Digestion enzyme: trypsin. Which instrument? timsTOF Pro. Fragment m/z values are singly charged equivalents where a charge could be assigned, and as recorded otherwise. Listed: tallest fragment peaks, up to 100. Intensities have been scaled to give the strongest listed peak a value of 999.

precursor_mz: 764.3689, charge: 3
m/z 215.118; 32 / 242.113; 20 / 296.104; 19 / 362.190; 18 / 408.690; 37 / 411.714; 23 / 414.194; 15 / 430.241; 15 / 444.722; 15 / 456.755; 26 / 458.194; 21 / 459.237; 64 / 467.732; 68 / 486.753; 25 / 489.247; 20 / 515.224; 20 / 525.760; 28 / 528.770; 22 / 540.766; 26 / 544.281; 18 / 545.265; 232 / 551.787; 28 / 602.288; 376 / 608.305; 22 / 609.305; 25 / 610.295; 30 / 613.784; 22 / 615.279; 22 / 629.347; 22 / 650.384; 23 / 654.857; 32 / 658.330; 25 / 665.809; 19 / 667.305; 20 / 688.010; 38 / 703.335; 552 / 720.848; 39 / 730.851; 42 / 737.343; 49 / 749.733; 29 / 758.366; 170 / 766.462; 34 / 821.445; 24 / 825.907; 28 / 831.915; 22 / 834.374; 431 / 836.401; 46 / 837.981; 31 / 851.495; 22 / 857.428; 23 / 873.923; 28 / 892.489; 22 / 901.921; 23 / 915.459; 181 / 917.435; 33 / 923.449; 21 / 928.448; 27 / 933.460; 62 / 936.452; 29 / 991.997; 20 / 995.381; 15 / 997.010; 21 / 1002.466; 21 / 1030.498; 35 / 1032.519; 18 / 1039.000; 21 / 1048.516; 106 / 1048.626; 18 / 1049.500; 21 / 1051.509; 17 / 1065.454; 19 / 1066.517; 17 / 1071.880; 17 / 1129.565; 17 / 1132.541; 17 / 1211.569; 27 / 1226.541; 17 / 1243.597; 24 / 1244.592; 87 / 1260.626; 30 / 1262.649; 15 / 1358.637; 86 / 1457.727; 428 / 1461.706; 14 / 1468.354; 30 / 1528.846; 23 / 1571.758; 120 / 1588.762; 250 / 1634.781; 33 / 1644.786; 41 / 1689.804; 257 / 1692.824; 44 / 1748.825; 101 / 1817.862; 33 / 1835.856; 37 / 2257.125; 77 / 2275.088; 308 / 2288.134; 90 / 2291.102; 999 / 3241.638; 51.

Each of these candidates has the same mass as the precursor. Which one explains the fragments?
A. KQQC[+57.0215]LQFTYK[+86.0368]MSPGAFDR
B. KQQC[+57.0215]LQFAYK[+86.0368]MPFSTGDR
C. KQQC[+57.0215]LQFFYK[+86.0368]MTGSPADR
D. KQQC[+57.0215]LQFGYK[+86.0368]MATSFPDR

Chosen: C (KQQC[+57.0215]LQFFYK[+86.0368]MTGSPADR).

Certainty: good, 90%
Peak assignments: GSP internal (242.11), y8-H2O 2+ (408.69), b8 2+ (540.77), y5 (545.27), y6 (602.29), b9-NH3 2+ (613.78), b5 (658.33), y7 (703.34), b10-NH3 2+ (720.85), precursor-H2O 3+ (758.37), y8 (834.37), b12-H2O 2+ (836.40), b13 2+ (873.92), b7-H2O (915.46), b14 2+ (917.44), b7 (933.46), y9-H2O (1030.50), y9 (1048.52), y10 (1211.57), b9 (1243.60), y11 (1358.64), b10 (1457.73), b11 (1588.76), b12 (1689.80), precursor (2291.10)